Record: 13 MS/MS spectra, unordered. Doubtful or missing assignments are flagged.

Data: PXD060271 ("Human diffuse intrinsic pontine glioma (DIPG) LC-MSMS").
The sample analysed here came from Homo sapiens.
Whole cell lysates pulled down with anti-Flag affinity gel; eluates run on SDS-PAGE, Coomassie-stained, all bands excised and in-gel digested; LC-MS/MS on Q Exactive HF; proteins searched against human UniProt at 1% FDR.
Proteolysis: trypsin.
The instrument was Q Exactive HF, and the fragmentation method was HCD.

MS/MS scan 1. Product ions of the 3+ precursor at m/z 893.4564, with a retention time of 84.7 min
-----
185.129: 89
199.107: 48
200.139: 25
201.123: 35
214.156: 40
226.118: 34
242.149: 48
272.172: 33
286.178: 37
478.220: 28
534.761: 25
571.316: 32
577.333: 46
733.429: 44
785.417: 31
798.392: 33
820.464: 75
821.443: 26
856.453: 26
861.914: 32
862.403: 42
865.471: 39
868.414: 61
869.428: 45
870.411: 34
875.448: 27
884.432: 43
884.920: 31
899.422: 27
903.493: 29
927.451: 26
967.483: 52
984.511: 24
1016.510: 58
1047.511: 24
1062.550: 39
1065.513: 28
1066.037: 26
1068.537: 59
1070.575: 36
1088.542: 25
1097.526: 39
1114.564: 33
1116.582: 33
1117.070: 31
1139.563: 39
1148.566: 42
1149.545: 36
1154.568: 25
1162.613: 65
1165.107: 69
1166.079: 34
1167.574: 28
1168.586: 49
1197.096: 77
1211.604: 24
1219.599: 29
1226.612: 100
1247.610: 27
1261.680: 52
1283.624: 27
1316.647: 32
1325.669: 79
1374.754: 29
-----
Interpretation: LATPTYGDLNH(+57.02)LVSATM(+15.99)SGVTTSLR, probability 60% or LATPTYGD(+57.02)LNHLVSATM(+15.99)SGVTTSLR, probability 15% or something else, probability 25%
Precursor neutral mass: 2677.347 Da
Fragment annotation (top candidate):
y(12) 1226.612
b(2) 185.129
y(13) 1325.669
y(22)^2 1197.096
y(8) 820.464
y(12)-CH4SO 1162.613
y(10) 1068.537
y(19)^2 1016.510
y(9) 967.483
y(13)-CH4SO 1261.680
y(5) 577.333
y(7) 733.429
y(21)^2 1148.566
y(11) 1139.563
b(3) 286.178
y(9)-CH4SO 903.493
y(14)-CH4SO 1374.754
y(23)^2 1247.610
b(16)^2 856.453
y(10)^2 534.761
y(19)-CH4SO^2 984.511

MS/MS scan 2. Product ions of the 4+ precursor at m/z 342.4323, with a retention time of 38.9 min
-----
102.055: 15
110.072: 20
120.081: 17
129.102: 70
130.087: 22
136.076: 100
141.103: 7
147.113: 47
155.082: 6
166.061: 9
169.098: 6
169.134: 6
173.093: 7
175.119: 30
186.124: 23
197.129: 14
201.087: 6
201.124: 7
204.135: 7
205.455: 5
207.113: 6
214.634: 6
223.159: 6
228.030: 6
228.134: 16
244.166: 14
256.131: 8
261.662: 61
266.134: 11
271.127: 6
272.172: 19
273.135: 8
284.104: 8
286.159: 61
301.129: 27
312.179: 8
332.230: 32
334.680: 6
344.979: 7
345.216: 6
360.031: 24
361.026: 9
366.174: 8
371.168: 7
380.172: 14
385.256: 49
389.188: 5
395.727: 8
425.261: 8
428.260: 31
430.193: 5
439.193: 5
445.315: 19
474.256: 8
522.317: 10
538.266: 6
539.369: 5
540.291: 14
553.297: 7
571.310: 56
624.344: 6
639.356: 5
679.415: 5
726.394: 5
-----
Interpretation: M(+15.99)KETAE(-18.01)AYLGKK, probability 60% or M(+15.99)KET(-18.01)AEAYLGKK, probability 20% or M(+15.99)KE(-18.01)TAEAYLGKK, probability 10%
Precursor neutral mass: 1365.700 Da
Fragment annotation (top candidate):
imm(Y) 136.076
y(1)-H2O 129.102
y(1) 147.113
y(3) 332.230
y(1)-NH3 130.087
y(4) 445.315
imm(E) 102.055
b(7)^2 380.172
y(7)^2 395.727
b(7)-H2O^2 371.168
y(4)^2 223.159
y(6) 679.415

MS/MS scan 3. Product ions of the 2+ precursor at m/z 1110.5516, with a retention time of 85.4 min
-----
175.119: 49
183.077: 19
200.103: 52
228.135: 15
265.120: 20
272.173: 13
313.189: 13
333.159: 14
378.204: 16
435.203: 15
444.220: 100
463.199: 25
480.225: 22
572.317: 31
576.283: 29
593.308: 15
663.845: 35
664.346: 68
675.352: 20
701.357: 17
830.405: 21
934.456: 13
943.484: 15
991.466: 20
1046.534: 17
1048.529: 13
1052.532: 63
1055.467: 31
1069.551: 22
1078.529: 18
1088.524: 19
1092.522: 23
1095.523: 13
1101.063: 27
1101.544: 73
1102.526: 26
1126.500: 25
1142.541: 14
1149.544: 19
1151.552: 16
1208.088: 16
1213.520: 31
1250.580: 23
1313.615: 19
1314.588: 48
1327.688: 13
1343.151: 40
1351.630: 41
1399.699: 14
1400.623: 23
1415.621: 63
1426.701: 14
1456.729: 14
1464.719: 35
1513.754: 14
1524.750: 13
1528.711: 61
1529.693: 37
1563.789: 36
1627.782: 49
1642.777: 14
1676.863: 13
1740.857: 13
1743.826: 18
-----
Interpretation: QFGFIVLTTSAGIM(+15.99)D(-18.01)HEEAR, probability 45% or QFGFIVLTTSAGIM(+15.99)DHE(-18.01)EAR, probability 20% or QFGFIVLTTSAGIM(+15.99)DHEE(-18.01)AR, probability 20% or something else, probability 15%
Precursor neutral mass: 2219.089 Da
Fragment annotation (top candidate):
p-H2O^2 1101.544
y(13) 1415.621
y(14) 1528.711
y(1) 175.119
y(15) 1627.782
y(12) 1314.588
y(13)-CH4SO 1351.630
y(15)-CH4SO 1563.789
y(14)-CH4SO 1464.719
y(9) 1055.467
y(11) 1213.520
b(5)-NH3 576.283
b(4)-NH3 463.199
y(10) 1126.500
y(12)-CH4SO 1250.580
b(4) 480.225
b(6)-NH3 675.352
y(9)-CH4SO 991.466
b(5) 593.308
b(3) 333.159
y(16)-CH4SO 1676.863
y(16) 1740.857

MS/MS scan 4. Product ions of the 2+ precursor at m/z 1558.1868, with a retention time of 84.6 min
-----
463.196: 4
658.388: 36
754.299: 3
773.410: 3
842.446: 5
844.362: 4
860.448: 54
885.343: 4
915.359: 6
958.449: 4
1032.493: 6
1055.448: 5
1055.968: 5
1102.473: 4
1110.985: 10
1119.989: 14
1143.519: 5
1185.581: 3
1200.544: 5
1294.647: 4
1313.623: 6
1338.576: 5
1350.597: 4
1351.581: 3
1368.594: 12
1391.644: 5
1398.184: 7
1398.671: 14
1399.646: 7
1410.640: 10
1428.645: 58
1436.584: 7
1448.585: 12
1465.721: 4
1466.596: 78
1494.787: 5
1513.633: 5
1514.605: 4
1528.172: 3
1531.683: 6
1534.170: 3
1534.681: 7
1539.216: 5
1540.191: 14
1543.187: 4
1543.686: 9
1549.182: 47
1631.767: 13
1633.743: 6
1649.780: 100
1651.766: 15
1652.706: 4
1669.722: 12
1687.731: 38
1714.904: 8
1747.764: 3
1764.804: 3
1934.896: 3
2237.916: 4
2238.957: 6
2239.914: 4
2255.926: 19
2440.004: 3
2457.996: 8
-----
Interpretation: no confident match
Precursor neutral mass: 3114.359 Da

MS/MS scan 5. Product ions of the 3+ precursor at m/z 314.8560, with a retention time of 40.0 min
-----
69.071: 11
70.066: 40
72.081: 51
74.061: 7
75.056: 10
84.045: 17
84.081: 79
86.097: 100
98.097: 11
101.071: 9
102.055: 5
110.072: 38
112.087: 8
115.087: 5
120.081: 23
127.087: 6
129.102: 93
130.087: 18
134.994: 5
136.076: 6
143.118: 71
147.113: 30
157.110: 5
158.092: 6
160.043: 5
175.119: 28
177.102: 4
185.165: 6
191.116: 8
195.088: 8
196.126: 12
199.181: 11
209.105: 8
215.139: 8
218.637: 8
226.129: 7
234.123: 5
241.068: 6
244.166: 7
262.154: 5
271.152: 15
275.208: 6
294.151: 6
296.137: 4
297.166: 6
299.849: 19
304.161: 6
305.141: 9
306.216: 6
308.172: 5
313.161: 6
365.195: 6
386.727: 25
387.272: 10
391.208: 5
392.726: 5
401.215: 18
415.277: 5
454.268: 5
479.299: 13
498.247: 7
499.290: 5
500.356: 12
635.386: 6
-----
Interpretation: (+57.02)-IHGVGFKK, probability 70% or something else, probability 30%
Precursor neutral mass: 941.546 Da
Fragment annotation:
imm(L/I) 86.097
y(1)-H2O 129.102
imm(K-NH3) 84.081
a(1) 143.118
imm(V) 72.081
imm(H) 110.072
y(1) 147.113
y(7)^2 386.727
imm(F) 120.081
y(1)-NH3 130.087
y(4) 479.299
y(1)^2 74.061
y(2) 275.208
b(3) 365.195
y(6) 635.386
b(2) 308.172

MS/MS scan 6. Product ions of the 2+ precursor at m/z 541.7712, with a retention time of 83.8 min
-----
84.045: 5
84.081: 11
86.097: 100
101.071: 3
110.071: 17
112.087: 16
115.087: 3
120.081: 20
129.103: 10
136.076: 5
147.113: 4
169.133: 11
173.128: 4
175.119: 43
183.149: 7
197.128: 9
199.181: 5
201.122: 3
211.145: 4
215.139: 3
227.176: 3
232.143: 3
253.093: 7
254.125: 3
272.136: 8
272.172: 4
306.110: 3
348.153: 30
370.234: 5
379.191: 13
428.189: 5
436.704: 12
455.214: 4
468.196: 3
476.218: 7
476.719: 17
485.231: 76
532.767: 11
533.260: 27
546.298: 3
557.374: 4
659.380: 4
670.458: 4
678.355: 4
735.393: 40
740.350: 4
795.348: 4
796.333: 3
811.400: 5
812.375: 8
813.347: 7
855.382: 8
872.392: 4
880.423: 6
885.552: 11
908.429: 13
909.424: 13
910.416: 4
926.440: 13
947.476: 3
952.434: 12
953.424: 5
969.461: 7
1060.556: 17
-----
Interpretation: IPDWFLNR + a sodium ion in place of a proton (+21.982 Da) (site open), probability 85% or something else, probability 15%
Precursor neutral mass: 1081.528 Da
Fragment annotation:
imm(L/I) 86.097
y(7)^2 485.231
y(1) 175.119
y(5) 735.393
b(3) 348.153
p-NH3^2 533.260
imm(F) 120.081
y(7)-NH3^2 476.719
imm(R-NH3) 112.087
b(7) 13C 909.424
b(7) 908.429
y(6)^2 436.704
y(7)-NH3 952.434
p-H2O^2 532.767
y(6)-NH3 855.382
y(2)-NH3 272.136
y(7) 969.461
a(2) 183.149
y(6)-NH3^2 428.189
b(2) 211.145
internal PD(+21.98)WFLN 795.348

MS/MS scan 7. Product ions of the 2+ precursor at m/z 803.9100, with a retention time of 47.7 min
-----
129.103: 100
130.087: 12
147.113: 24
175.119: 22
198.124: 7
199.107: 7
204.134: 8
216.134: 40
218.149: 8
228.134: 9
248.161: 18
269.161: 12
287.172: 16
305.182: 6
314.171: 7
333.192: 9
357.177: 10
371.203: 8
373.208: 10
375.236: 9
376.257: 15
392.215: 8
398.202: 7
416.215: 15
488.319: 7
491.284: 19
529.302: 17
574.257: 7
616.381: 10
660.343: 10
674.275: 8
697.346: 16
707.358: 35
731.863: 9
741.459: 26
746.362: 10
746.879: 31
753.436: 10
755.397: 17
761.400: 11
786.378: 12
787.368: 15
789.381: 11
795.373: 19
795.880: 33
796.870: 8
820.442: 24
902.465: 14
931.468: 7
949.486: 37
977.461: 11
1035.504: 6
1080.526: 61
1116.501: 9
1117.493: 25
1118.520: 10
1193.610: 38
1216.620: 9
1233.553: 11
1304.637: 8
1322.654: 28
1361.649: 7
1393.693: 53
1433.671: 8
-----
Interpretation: SKAELM(+15.99)E(-18.01)ISEDKTK, probability 85% or something else, probability 15%
Precursor neutral mass: 1605.805 Da
Fragment annotation:
y(1)-H2O 129.103
b(2) 216.134
y(6) 707.358
y(1) 147.113
y(7) 820.442
y(4) 491.284
y(2) 248.161
b(5) 529.302
b(3) 287.172
b(4) 416.215
b(7) 787.368
y(3) 376.257
y(1)-NH3 130.087
b(3)-H2O 269.161
b(4)-H2O 398.202
internal AEL 314.171
b(2)-NH3 199.107
y(8) 931.468
b(2)-H2O 198.124

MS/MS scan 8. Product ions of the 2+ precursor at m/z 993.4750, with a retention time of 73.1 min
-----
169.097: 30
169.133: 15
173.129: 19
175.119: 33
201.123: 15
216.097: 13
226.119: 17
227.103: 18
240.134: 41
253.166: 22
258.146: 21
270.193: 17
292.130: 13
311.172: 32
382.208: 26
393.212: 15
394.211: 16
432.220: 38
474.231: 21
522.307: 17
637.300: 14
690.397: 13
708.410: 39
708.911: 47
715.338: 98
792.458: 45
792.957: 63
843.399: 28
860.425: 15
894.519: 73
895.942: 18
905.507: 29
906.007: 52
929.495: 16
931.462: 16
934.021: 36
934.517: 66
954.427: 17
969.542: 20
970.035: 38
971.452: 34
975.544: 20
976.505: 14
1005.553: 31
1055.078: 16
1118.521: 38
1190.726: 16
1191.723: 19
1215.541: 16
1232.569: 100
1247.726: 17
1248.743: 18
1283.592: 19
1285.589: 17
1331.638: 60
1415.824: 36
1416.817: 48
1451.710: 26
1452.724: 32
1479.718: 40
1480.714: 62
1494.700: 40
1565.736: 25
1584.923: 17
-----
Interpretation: SLGYAYVNFQQPADAE(+57.02)R, probability 70% or something else, probability 30%
Precursor neutral mass: 1984.935 Da
Fragment annotation:
y(10) 1232.569
y(6) 715.338
y(11) 1331.638
b(3)-H2O 240.134
y(12) 1494.700
y(3) 432.220
y(9) 1118.521
y(8) 971.452
y(1) 175.119
y(7) 843.399
y(13) 1565.736
b(3) 258.146
b(5)-H2O 474.231
a(2) 173.129
y(8)-NH3 954.427
y(10)-NH3 1215.541
b(2) 201.123
b(6)-H2O 637.300
internal GYA 292.130

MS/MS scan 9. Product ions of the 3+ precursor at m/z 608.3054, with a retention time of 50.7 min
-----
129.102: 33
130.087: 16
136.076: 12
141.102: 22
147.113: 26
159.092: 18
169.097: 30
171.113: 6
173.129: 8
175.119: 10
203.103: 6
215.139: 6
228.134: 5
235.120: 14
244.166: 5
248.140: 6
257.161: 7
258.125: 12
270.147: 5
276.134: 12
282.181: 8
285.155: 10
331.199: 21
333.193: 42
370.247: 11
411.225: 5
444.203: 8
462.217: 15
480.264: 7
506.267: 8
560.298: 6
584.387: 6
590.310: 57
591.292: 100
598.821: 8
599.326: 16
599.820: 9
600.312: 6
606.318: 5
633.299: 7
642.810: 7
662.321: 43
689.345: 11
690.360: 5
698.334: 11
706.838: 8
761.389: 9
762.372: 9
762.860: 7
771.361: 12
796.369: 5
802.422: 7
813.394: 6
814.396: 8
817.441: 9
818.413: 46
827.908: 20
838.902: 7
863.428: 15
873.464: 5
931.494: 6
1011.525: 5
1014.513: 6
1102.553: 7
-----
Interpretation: PALEQSADGHKETGAPSK, probability 99%
Precursor neutral mass: 1821.894 Da
Fragment annotation:
y(1)-H2O 129.102
b(2) 169.097
y(1) 147.113
a(2) 141.102
y(3) 331.199
y(16)^2 827.908
y(1)-NH3 130.087
y(17)^2 863.428
y(15)^2 771.361
y(7) 689.345
y(14)-NH3^2 698.334
y(15)-H2O^2 762.372
y(8) 817.441
b(3) 282.181
y(10)^2 506.267
y(14)^2 706.838
y(13)^2 642.810
y(15)-NH3^2 762.860
b(17)^2 838.902
y(6) 560.298
b(4) 411.225
y(10) 1011.525

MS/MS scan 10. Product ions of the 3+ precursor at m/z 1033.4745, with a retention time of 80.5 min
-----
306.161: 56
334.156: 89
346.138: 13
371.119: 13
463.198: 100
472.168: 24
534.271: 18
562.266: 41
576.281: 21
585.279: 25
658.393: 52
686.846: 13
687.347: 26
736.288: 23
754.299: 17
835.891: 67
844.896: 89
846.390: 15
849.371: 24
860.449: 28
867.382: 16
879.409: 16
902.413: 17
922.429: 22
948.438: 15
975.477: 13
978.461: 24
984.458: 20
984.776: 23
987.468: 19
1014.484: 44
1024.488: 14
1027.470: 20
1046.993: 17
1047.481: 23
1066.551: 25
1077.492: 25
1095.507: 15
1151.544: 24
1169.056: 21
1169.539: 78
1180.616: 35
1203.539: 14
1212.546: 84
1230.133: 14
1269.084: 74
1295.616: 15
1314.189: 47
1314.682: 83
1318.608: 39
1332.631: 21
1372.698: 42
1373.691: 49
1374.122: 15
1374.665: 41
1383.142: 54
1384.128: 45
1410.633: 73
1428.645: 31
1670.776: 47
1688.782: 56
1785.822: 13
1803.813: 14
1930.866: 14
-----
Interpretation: no peptide assigned
Precursor neutral mass: 3097.402 Da

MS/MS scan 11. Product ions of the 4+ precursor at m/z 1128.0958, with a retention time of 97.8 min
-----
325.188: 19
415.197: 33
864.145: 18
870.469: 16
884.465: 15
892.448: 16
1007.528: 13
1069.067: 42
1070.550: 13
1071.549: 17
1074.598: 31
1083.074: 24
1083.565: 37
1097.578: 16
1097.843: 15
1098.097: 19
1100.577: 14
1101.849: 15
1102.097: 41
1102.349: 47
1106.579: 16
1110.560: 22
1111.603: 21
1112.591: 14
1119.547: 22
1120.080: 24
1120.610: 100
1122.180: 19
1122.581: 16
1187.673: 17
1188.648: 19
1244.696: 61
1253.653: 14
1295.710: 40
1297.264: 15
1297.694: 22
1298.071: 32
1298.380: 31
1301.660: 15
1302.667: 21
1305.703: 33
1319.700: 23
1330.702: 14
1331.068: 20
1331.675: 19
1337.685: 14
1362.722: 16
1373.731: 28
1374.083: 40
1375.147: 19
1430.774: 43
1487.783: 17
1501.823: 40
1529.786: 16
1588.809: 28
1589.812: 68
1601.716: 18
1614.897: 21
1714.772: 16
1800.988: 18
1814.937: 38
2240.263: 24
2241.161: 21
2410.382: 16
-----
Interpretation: unidentified
Precursor neutral mass: 4508.354 Da

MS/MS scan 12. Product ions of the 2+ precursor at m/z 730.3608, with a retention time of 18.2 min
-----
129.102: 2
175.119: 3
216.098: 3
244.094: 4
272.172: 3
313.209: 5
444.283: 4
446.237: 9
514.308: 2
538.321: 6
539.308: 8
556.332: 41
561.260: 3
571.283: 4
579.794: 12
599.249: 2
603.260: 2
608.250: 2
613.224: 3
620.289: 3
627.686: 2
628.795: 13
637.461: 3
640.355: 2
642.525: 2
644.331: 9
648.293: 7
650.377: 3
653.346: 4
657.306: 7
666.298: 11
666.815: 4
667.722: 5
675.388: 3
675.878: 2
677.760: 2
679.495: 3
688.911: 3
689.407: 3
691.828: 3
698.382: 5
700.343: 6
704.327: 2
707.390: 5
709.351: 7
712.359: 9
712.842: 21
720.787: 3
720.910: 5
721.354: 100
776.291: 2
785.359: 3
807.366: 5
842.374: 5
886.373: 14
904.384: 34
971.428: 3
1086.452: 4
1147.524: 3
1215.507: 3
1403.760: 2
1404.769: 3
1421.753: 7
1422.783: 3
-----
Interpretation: RRPENPKPQDGK with a calcium ion in place of two protons (+37.947 Da) (unlocalised), probability 40% or something else, probability 60%
Precursor neutral mass: 1458.707 Da
Fragment annotation:
p-H2O^2 721.354
y(8)-NH3 904.384
b(10)^2 628.795
b(4) 539.308
b(11)-H2O^2 648.293
b(11)^2 657.306
y(7) 807.366
b(2) 313.209
b(5) 653.346
internal EN 244.094
b(10)-NH3^2 620.289
internal EN-CO 216.098
y(10) 1147.524
y(1)-H2O 129.102

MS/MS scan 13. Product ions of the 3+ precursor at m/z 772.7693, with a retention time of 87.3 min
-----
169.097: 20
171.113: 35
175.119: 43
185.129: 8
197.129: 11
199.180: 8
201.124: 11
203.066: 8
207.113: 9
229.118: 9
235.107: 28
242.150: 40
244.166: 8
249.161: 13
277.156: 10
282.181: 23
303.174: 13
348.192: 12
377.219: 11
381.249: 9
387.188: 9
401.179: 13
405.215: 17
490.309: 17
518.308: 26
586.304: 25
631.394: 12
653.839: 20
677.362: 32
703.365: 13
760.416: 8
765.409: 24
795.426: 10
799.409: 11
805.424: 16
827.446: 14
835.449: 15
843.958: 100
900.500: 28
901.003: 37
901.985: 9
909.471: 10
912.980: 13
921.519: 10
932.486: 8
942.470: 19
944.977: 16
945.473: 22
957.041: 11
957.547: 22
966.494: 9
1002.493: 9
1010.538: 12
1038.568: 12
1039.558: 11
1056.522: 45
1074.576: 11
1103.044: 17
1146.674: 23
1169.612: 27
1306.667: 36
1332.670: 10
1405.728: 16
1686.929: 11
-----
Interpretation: unidentified
Precursor neutral mass: 2315.286 Da